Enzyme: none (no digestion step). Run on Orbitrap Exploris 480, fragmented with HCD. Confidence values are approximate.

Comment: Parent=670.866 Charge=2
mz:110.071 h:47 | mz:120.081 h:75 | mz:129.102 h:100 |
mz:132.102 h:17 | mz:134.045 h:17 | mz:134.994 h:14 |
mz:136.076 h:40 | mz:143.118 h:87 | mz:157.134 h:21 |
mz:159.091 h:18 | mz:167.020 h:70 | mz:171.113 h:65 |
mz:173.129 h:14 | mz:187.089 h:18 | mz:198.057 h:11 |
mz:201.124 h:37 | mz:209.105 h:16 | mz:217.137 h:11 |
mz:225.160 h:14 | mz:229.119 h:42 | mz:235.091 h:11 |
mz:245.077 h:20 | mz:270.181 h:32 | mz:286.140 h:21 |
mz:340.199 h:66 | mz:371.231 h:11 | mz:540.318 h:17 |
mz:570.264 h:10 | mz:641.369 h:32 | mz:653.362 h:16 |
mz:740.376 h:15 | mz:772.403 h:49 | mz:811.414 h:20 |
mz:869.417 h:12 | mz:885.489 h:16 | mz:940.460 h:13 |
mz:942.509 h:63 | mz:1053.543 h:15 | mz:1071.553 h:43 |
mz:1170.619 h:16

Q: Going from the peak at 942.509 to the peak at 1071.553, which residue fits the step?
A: A gap of 129.044 fits glutamate (E), residue mass 129.043.

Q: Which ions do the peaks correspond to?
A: imm H (110.071) | y(1) (132.102) | a(2) (143.118) | b(2) (171.113) | int TV-CO (173.129) | int TV (201.124) | int HA (209.105) | int VE (229.119) | b(3) (270.181) | int VEG (286.140) | y(3) (340.199) | y(5) (540.318) | y(6) (641.369) | y(7) (772.403) | y(8) (885.489) | y(9) (942.509) | y(10)-H2O (1053.543) | y(10) (1071.553) | y(11) (1170.619)

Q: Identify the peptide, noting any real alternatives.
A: GIVEGLMTTVHAI
Confidence: high, 99%